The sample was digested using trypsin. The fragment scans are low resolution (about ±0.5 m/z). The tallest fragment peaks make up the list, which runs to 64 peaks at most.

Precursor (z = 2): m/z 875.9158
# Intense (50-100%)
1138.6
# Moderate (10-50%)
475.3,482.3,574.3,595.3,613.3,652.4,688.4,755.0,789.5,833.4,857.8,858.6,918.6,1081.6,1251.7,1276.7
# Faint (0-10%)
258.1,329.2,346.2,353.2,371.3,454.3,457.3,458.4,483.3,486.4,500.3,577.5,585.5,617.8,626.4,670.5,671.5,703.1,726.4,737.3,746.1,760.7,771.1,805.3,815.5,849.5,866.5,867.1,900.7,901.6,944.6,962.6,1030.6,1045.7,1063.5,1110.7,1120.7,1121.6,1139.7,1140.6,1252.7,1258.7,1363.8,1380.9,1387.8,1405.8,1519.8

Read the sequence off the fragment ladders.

The 2+ precursor at m/z 875.9158 corresponds to a neutral mass of 1749.817 Da.

y ladder as read from the C-terminus, with water plus a proton (19.018) as the base:
y? 346.2: +327.2 = a stretch that the mass alone does not identify
y? 475.3: +129.1 = E
y? 574.3: +99.0 = V
y? 688.4: +114.1 = N
y? 789.5: +101.1 = T
y? 918.6: +129.1 = E
y? 1081.6: +163.0 = Y
y? 1138.6: +57.0 = G
y? 1251.7: +113.1 = L/I
y? 1380.9: +129.2 = E
Difference between MH+ and the last y ion: 369.9 = a stretch that the mass alone does not identify

We read the b series from the N-terminus, starting from a proton (1.007):
b? 371.3: +370.3 = a stretch that the mass alone does not identify
b? 500.3: +129.0 = E
b? 613.3: +113.0 = L/I
b? 833.4: +220.1 = tentatively G + Y, order unknown
b? 962.6: +129.2 = E
b? 1276.7: +314.1 = tentatively K/Q + W, order unknown
b? 1405.8: +129.1 = E
b? 1519.8: +114.0 = N
Delta mass, final b ion to full peptide (MH+ minus water): 213.0 = tentatively G + R, or N + V, order unknown

Sequence with mass gaps: [gap 370.3]ELGYETNVEN[gap 213.0]. I and L are not distinguished.

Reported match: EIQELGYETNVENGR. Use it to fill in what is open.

EIQ weighs 370.185, for the gap of 370.3.
GR weighs 213.123, for the gap of 213.0.
Whole peptide: calculated 1749.817 Da, measured 1749.817.

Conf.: high, 99%
Fragment assignments:
* 346.2 = y3
* 353.2 = b3-H2O
* 371.3 = b3
* 475.3 = y4
* 482.3 = b4-H2O
* 500.3 = b4
* 574.3 = y5
* 585.5 = a5
* 595.3 = b5-H2O
* 613.3 = b5
* 626.4 = y11^2
* 652.4 = b6-H2O
* 688.4 = y6
* 746.1 = y13-H2O^2
* 755.0 = y13^2
* 789.5 = y7
* 815.5 = b7-H2O
* 833.4 = b7
* 867.1 = parent-H2O^2
* 900.7 = y8-H2O
* 918.6 = y8
* 944.6 = b8-H2O
* 962.6 = b8
* 1045.7 = b9-H2O
* 1081.6 = y9
* 1120.7 = y10-H2O
* 1138.6 = y10
* 1139.7 = y10+i
* 1251.7 = y11
* 1252.7 = y11+i
* 1258.7 = b11-H2O
* 1276.7 = b11
* 1363.8 = y12-NH3
* 1380.9 = y12
* 1387.8 = b12-H2O
* 1405.8 = b12
* 1519.8 = b13